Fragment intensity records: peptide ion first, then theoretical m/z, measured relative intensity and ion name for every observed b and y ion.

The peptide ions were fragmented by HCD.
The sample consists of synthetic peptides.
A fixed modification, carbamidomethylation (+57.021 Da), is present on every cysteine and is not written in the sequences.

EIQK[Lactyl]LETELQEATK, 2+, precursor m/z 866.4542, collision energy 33
#1 147.113 = 127 = y1
#2 243.134 = 136 = b2
#3 248.160 = 138 = y2
#4 319.198 = 236 = y3
#5 371.193 = 231 = b3
#6 448.240 = 239 = y4
#7 571.309 = 258 = b4
#8 576.299 = 210 = y5
#9 681.362 = 28 = y11²⁺
#10 684.393 = 44 = b5
#11 689.383 = 260 = y6
#12 818.425 = 187 = y7
#13 914.483 = 50 = b7
#14 919.473 = 577 = y8
#15 1043.526 = 29 = b8
#16 1048.516 = 999 = y9
#17 1161.600 = 946 = y10
#18 1361.716 = 349 = y11
#19 1489.774 = 47 = y12

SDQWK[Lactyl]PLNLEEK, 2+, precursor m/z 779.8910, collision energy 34
#1 147.113 = 73 = y1
#2 203.066 = 95 = b2
#3 276.155 = 47 = y2
#4 331.125 = 255 = b3
#5 405.198 = 31 = y3
#6 421.735 = 8 = y7²⁺
#7 517.204 = 119 = b4
#8 518.282 = 68 = y4
#9 614.832 = 9 = y9²⁺
#10 632.325 = 117 = y5
#11 717.320 = 76 = b5
#12 745.409 = 46 = y6
#13 842.462 = 999 = y7
#14 1042.578 = 239 = y8
#15 1228.657 = 77 = y9

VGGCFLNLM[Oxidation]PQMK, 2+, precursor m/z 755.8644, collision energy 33
#1 147.113 = 881 = y1
#2 157.097 = 373 = b2
#3 214.119 = 223 = b3
#4 278.153 = 116 = y2
#5 439.217 = 145 = y7²⁺
#6 503.265 = 999 = y4
#7 650.300 = 228 = y5
#8 763.384 = 135 = y6
#9 877.427 = 239 = y7
#10 990.511 = 208 = y8
#11 1137.579 = 210 = y9